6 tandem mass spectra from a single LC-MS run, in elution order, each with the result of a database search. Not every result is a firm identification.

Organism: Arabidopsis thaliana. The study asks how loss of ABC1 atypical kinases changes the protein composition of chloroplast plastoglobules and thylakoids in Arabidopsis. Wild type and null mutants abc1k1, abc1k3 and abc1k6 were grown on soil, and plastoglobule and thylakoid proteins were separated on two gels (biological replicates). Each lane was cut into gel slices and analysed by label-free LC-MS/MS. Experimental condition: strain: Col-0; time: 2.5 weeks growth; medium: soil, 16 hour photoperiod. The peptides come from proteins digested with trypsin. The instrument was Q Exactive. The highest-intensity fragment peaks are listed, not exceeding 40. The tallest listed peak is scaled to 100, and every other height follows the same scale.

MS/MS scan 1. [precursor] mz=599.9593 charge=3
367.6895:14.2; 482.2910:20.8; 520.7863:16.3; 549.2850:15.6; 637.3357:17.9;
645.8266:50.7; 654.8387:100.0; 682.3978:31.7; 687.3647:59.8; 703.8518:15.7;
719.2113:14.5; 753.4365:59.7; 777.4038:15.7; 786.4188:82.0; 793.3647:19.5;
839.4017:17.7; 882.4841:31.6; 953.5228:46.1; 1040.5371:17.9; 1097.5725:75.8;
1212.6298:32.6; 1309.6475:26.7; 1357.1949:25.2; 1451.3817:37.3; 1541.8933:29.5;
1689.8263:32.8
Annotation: y3+ 482.2910, y5+ 682.3978, y6+ 753.4365, y7+ 882.4841, y8+ 953.5228, y9+ 1040.5371, y9++ 520.7863, y10+ 1097.5725, y10++ 549.2850, y12++ 654.8387, y12-H2O++ 645.8266
Shortlist:
#1 NFNNPNGSAEASLH[Carbamidomethyl]IR (70%)
#2 none of these (30%)
Neutral mass: 1796.856 Da

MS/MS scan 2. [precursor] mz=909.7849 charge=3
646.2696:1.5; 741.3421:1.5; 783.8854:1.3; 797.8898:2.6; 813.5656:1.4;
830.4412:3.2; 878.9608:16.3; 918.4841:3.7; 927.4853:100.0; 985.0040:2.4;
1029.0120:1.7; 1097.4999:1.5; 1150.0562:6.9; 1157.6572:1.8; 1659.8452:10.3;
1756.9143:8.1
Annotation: y7+ 813.5656, y11+ 1157.6572, y17+ 1659.8452, y17++ 830.4412, y18+ 1756.9143, y18++ 878.9608, y19++ 927.4853, y20++ 985.0040, y24++ 1150.0562, y19-H2O++ 918.4841, b8-H2O+ 741.3421
Shortlist:
#1 EVSIGGESDPPPSSSGSGGDDKQIALLK (90%)
Chemical formula: C114H187N31O46; Neutral mass: 2726.333 Da; Peptide ends: one end was not made by the enzyme

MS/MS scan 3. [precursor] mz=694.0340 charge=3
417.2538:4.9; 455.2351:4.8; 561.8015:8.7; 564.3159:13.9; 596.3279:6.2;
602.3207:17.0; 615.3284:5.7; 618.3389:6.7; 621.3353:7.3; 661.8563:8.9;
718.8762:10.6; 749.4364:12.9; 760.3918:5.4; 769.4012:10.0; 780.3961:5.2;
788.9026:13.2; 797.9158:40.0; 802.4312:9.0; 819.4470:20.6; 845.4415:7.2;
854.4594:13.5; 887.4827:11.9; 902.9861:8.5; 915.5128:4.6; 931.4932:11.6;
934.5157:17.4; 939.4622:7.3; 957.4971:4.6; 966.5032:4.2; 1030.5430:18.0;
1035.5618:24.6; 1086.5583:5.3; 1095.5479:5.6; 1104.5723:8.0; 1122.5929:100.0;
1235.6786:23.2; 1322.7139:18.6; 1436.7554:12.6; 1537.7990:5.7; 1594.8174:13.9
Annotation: y3+ 417.2538, y4+ 564.3159, y5+ 749.4364, y7+ 934.5157, y8+ 1035.5618, y9+ 1122.5929, y9++ 561.8015, y10+ 1235.6786, y10++ 618.3389, y11+ 1322.7139, y11++ 661.8563, y12+ 1436.7554, y12++ 718.8762, y13+ 1537.7990, y13++ 769.4012, y14+ 1594.8174, y14++ 797.9158, y15++ 854.4594, y16++ 902.9861, y17++ 931.4932, y17+++ 621.3353, y9-H2O+ 1104.5723, y13-H2O++ 760.3918, y14-H2O++ 788.9026, y15-H2O++ 845.4415
Shortlist:
#1 FAGPLGTNSISTNAK[Carbamidomethyl]FEIR (70%)
#2 none of these (30%)
Neutral mass: 2079.080 Da

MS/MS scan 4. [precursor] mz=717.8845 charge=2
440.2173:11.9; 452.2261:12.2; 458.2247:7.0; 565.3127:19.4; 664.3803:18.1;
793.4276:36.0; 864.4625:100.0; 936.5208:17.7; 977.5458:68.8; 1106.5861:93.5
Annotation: y3+ 452.2261, y4+ 565.3127, y5+ 664.3803, y6+ 793.4276, y7+ 864.4625, y8+ 977.5458, y9+ 1106.5861, b5+ 458.2247, b5-H2O+ 440.2173
Shortlist:
#1 AGTVEIAEVIYNR (99%)
Chemical formula: C63H103N17O21; Neutral mass: 1433.754 Da; Peptide ends: one end was not made by the enzyme

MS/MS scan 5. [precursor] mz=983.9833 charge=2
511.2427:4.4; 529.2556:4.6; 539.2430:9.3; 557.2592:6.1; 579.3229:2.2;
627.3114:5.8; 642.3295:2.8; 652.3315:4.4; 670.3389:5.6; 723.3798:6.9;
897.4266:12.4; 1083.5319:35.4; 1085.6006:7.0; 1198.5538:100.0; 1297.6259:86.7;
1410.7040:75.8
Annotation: y5+ 579.3229, y7+ 723.3798, y8+ 897.4266, y10+ 1083.5319, y11+ 1198.5538, y12+ 1297.6259, y13+ 1410.7040, b6+ 557.2592, b7+ 670.3389, b6-H2O+ 539.2430, b7-H2O+ 652.3315
Shortlist:
#1 EAEGGLLVDVSC[Propionamide]GSGLFSR (40%)
#2 none of these (60%)
Neutral mass: 1965.952 Da

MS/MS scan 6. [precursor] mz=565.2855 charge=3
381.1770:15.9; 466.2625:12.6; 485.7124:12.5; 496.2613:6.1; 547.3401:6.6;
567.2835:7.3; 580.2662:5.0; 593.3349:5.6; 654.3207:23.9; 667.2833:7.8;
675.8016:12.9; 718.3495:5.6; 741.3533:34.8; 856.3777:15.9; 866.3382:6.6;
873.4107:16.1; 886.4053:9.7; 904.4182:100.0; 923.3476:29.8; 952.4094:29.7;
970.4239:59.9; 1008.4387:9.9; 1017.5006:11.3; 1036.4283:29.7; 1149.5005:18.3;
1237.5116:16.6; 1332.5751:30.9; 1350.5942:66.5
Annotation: b8+ 856.3777, b9+ 970.4239, b13+ 1350.5942, b9-H2O+ 952.4094, b13-H2O+ 1332.5751, PPEG internal 381.1770
Shortlist:
#1 LSNLGAEFNPPEGIVI + an aluminium ion in place of three protons (+23.958 Da) (site open) (40%)
#2 none of these (60%)
Neutral mass: 1692.835 Da